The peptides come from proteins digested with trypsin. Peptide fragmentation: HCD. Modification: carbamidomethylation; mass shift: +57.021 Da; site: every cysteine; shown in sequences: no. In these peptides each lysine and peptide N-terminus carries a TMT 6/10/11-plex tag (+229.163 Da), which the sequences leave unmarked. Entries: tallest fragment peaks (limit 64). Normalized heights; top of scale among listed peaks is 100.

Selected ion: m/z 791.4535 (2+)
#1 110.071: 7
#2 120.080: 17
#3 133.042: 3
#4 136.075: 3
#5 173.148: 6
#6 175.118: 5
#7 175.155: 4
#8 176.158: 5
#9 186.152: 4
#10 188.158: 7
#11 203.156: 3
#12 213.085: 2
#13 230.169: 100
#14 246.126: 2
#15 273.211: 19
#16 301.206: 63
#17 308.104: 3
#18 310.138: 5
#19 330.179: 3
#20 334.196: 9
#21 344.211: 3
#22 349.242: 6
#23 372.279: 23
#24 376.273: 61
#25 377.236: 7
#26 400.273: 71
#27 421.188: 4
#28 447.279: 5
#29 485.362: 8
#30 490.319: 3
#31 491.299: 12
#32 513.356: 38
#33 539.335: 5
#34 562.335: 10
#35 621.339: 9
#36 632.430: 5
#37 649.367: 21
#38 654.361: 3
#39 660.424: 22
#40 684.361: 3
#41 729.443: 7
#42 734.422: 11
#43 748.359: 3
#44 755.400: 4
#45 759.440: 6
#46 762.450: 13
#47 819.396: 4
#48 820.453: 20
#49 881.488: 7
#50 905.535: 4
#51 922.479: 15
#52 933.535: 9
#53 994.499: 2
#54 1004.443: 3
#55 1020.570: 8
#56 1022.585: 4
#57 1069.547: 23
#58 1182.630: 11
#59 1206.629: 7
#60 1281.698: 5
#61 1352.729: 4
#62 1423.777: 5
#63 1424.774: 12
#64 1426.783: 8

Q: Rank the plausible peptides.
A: AVIFCLSADK (0.99)

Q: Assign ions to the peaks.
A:
376.273  y1 +K
491.299  y2 +D
562.335  y3 +A
649.367  y4 +S
762.450  y5 +L
922.479  y6 +C
1069.547  y7 +F
1182.630  y8 +I
1281.698  y9 +V
301.206  b1 +A
400.273  b2 +V
513.356  b3 +I
660.424  b4 +F
820.453  b5 +C
933.535  b6 +L
1020.570  b7 +S
1206.629  b9 +AD
273.211  a1
372.279  a2
485.362  a3
632.430  a4
905.535  a6
308.104  int(FC)
421.188  int(IFC)
120.080  imm F
133.042  imm C(cam)
230.169  whole tag

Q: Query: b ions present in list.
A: b1, b2, b3, b4, b5, b6, b7 and b9.

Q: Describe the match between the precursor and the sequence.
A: The theoretical m/z is 791.4574, which gives an error of -4.9 ppm.

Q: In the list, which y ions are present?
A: y1, y2, y3, y4, y5, y6, y7, y8 and y9.

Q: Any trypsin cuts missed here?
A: The peptide contains none.